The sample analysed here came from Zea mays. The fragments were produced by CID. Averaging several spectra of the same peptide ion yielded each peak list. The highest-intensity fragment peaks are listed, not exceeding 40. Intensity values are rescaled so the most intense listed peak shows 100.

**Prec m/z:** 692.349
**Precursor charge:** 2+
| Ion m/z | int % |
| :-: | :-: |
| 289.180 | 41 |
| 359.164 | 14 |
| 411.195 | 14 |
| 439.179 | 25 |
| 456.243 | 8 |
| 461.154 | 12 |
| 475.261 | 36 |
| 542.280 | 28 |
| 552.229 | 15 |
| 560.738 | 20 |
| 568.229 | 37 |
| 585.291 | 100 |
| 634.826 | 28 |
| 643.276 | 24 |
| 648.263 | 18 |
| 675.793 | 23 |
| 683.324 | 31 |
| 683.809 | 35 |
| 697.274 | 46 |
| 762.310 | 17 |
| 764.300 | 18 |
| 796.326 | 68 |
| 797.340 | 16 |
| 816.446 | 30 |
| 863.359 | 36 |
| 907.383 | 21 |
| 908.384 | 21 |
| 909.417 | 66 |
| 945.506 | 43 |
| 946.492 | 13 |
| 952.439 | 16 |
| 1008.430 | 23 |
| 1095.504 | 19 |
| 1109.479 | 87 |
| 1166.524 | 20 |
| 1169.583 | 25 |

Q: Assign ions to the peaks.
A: y3 = 289.180; y4 = 475.261; y7 = 816.446; y8 = 945.506; y10 = 1169.583; y10^2 = 585.291; y11^2 = 634.826; b4 = 439.179; b5 = 568.229; b6 = 697.274; b7 = 796.326; b8 = 909.417; b9 = 1095.504; b10 = 1166.524; a4 = 411.195; parent-H2O^2 = 683.324; parent-NH3^2 = 683.809; b7+i = 797.340

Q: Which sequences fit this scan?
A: DVSHEEVIWAAK
Conf.: 99%

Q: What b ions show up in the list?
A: b4, b5, b6, b7, b8, b9 and b10.

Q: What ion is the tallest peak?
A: That peak, m/z 585.291, is y10^2: the last 10 residues (SHEEVIWAAK), charge 2+.

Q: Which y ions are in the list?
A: y3, y4, y7, y8, y10 and y11.